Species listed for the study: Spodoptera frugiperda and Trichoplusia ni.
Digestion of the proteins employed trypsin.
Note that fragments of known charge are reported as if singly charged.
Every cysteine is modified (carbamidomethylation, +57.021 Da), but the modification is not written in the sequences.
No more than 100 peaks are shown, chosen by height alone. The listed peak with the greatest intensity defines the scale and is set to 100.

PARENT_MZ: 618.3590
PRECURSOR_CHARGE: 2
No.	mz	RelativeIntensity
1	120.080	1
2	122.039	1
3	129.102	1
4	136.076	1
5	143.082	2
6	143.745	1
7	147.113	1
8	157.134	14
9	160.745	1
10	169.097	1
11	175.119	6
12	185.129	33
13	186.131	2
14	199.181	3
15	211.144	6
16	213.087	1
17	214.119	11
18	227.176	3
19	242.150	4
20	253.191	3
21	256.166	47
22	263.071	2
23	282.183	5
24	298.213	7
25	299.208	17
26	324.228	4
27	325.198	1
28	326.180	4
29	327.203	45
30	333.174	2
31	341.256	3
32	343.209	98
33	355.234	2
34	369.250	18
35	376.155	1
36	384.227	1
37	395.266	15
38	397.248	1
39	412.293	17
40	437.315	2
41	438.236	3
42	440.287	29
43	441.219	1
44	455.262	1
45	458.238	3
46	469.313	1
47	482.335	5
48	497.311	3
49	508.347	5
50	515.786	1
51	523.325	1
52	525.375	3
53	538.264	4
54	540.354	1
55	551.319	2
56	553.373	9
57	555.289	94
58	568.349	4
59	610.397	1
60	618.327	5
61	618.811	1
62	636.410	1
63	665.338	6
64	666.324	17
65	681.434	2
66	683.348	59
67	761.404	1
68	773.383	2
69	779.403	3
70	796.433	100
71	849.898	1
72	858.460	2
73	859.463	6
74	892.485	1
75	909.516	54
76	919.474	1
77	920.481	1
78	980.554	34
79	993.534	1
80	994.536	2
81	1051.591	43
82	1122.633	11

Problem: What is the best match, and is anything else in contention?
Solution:
1) LAAALLQPDPAR [confident]

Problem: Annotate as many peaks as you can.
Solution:
175.119 → y1
343.209 → y3
458.238 → y4
555.289 → y5
683.348 → y6
796.433 → y7
909.516 → y8
455.262 → y8^2+
980.554 → y9
1051.591 → y10
1122.633 → y11
185.129 → b2
256.166 → b3
327.203 → b4
440.287 → b5
553.373 → b6
681.434 → b7
325.198 → y3-H2O
326.180 → y3-NH3
538.264 → y5-NH3
665.338 → y6-H2O
666.324 → y6-NH3
333.174 → y6-H2O^2+
779.403 → y7-NH3
892.485 → y8-NH3
157.134 → a2
299.208 → a4
412.293 → a5
525.375 → a6
143.082 → internal AA
169.097 → internal PA
199.181 → internal LL-CO
213.087 → internal PD
214.119 → internal AAA
227.176 → internal LL
242.150 → internal LQ
298.213 → internal ALL
355.234 → internal LLQ
369.250 → internal AALL
186.131 → b2 iso1

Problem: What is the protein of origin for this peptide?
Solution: cyclin-dependent kinase (LOC113507794, A0A7E5X032, Trichoplusia ni), residues 448 to 459.

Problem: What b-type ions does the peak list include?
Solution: b2, b3, b4, b5, b6 and b7.

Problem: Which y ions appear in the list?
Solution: y1, y3, y4, y5, y6, y7, y8, y9, y10 and y11.